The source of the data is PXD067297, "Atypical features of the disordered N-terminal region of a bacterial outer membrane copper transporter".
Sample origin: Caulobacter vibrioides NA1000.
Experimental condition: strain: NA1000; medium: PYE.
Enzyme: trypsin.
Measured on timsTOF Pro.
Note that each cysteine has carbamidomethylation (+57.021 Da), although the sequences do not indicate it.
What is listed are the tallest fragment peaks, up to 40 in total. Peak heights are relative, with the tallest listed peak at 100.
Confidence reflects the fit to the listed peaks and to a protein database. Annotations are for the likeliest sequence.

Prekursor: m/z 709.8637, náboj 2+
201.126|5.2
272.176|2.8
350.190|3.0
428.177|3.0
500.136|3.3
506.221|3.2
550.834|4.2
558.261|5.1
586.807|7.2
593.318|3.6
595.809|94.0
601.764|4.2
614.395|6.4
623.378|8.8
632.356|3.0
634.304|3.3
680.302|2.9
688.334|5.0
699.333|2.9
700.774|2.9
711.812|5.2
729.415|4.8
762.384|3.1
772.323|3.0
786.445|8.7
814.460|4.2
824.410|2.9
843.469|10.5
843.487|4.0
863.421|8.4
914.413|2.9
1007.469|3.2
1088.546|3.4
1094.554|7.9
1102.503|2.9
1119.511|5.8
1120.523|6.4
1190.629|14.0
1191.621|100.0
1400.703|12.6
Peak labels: 614.395 = y6, 729.415 = y7 +D, 786.445 = y8 +G, 843.469 = y9 +G, 1190.629 = y12 +PSY, 595.809 = y12++, 586.807 = y12-H2O++, 558.261 = b5-H2O, 201.126 = a2
Call: VEPSYGGDLAGVVR [probable, 90%]
Modified residues: none; Chemical formula: C62H99N17O21; Intensity explained: 40%; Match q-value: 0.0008; Protein's organism: Caulobacter vibrioides; Precursor neutral mass: 1417.713 Da